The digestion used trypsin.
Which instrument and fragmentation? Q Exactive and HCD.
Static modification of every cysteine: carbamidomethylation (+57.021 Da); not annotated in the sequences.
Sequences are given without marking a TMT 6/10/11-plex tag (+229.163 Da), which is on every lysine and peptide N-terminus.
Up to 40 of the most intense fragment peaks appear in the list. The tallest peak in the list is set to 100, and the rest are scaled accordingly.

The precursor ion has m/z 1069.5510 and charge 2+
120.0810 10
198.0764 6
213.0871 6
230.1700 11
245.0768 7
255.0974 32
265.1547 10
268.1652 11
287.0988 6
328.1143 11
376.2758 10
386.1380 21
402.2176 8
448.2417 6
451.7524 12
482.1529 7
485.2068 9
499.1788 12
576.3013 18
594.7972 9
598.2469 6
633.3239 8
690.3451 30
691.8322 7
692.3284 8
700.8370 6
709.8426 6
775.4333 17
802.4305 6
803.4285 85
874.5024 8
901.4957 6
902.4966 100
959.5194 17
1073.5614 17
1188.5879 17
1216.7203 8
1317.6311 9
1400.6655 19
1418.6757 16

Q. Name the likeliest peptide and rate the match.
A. {"SMQGGLVGNDETVALTAFV": "confident, 99%"}

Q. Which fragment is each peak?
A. 120.0810 -> immonium F; 230.1700 -> tag ion; 245.0768 -> int(DE); 265.1547 -> y2; 287.0988 -> int(GND); 448.2417 -> b2; 576.3013 -> b3; 633.3239 -> b4; 690.3451 -> b5; 775.4333 -> a6; 803.4285 -> b6; 874.5024 -> a7; 902.4966 -> b7; 959.5194 -> b8; 1073.5614 -> b9; 1188.5879 -> b10; 1317.6311 -> b11; 1400.6655 -> b12-H2O; 1418.6757 -> b12

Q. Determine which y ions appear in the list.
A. y2.

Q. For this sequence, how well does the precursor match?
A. theoretical_mz=1069.5537; error=-2.5 ppm.

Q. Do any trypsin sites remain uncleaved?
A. None were missed.

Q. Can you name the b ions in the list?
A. b2, b3, b4, b5, b6, b7, b8, b9, b10, b11 and b12.